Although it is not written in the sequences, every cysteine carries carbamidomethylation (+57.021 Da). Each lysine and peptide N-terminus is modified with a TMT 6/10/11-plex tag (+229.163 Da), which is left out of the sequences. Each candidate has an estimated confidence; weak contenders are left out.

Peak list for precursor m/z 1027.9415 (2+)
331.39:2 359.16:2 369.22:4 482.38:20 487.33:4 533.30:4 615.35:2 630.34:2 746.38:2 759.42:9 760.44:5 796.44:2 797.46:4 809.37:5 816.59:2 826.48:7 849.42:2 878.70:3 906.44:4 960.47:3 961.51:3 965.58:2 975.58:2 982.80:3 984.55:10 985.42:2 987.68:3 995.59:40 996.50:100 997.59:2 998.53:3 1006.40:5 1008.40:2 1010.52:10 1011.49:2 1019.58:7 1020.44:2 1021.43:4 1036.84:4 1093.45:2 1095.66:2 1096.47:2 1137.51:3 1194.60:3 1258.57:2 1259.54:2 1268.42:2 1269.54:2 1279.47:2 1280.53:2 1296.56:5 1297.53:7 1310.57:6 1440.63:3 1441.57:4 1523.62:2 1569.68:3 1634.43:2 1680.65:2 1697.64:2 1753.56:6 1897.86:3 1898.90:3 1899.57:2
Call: EQQMCETCPETEQR [fairly high, 90%]
Monoisotopic mass: 2053.8706 Da | Mass error: -1.1 ppm | Intensity explained: 11% | Backbone bonds with an ion: 7 of 13 | Protein match: Putative pre-mRNA-splicing factor ATP-dependent RNA helicase DHX32 (DHX32, Q7L7V1) | Position in protein: 726-739 | Species: Homo sapiens | Stretches of unproven order: E6-C8, P9-E10, T11-R14
Peak identities:
331.39 a1
359.16 b1
487.33 b2
533.30 y4
615.35 b3
746.38 b4
759.42 y6
760.44 y6 iso1
906.44 b5
1296.56 b8
1440.63 y11

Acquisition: Sample source (organism): Homo sapiens. The peptides result from digestion with trypsin. The peptide ions were fragmented by CID; the mass spectrometer was Orbitrap Fusion Lumos. Low-resolution MS/MS; allow 0.5 m/z on fragment masses.